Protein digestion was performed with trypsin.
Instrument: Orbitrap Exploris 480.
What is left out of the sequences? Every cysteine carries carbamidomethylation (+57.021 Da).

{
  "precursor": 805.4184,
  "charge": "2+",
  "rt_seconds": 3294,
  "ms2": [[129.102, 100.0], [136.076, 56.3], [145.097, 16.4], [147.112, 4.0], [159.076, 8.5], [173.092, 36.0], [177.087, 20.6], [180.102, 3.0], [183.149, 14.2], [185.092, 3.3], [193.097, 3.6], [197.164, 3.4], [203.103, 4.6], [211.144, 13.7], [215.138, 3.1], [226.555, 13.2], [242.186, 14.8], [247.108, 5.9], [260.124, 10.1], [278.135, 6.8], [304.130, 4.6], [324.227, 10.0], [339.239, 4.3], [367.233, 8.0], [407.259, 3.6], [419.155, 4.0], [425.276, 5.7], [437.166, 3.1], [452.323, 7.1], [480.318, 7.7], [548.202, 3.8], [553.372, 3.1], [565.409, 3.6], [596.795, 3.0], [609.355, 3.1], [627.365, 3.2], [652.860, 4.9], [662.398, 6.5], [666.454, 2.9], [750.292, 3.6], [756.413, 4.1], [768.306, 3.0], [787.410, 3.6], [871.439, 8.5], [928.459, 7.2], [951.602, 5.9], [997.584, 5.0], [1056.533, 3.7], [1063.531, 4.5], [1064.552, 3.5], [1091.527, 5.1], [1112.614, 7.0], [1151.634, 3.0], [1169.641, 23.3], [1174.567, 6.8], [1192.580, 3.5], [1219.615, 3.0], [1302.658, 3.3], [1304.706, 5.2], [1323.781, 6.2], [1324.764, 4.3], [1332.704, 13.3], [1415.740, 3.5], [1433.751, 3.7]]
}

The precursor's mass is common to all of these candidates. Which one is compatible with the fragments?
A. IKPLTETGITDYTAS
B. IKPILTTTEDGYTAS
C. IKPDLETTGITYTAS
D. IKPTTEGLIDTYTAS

Which one? B, IKPILTTTEDGYTAS. Matched b and y ions stand at 9 for A, 12 for B, 7 for C and 7 for D.

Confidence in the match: 0.99
Annotated peaks:
136.076,imm. Y
159.076,y2-H2O
177.087,y2
242.186,b2
260.124,y3-H2O
278.135,y3
324.227,internal PIL
339.239,b3
425.276,internal PILT
437.166,internal DGYT
452.323,b4
565.409,b5
666.454,b6
997.584,b9
1112.614,b10
1151.634,b11-H2O
1169.641,b11
1304.706,a12
1332.704,b12
1415.740,b13-H2O
1433.751,b13